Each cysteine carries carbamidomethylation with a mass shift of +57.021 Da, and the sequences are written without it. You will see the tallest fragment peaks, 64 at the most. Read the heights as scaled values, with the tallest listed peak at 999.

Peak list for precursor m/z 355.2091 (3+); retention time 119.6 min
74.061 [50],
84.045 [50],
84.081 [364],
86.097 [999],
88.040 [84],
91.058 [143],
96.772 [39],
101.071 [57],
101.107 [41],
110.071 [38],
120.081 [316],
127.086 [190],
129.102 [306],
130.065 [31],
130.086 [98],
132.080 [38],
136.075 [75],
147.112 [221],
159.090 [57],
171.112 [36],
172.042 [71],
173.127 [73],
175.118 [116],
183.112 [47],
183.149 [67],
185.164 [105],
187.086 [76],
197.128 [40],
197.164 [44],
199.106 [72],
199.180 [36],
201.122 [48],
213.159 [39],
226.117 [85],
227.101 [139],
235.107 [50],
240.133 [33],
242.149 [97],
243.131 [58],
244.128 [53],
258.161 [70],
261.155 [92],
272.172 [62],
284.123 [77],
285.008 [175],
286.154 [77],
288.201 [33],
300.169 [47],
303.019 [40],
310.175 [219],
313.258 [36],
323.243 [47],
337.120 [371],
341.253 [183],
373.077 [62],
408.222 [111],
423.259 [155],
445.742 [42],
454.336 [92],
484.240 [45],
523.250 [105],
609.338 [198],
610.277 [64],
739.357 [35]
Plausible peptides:
#1 KLVLSDFNK (99%)
Modifications: none | Formula: C49H82N12O14 | Theoretical neutral mass: 1062.6073 Da | Mass error: -1.8 ppm | Backbone bonds with an ion: 6 of 8 | Specificity: one end was not made by the enzyme | Order not fixed by the main ion series: K1-V3
Annotated peaks: 74.061 = y1++ | 84.081 = Imm-K-NH3 | 86.097 = Imm-L/I | 88.040 = Imm-D | 101.107 = a1 | 120.081 = Imm-F | 129.102 = y1-H2O | 130.086 = y1-NH3 | 147.112 = y1 | 244.128 = y2-NH3 | 261.155 = y2 | 313.258 = a3 | 323.243 = b3-H2O | 341.253 = b3 | 408.222 = y3 | 454.336 = b4 | 523.250 = y4 | 610.277 = y5

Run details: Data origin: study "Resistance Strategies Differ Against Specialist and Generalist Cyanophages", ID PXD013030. Conditions of this sample: organism: Synechococcus; treatment: cyanophage infection. The peptides result from digestion with trypsin. The spectra come from Q Exactive, and fragmentation was by HCD.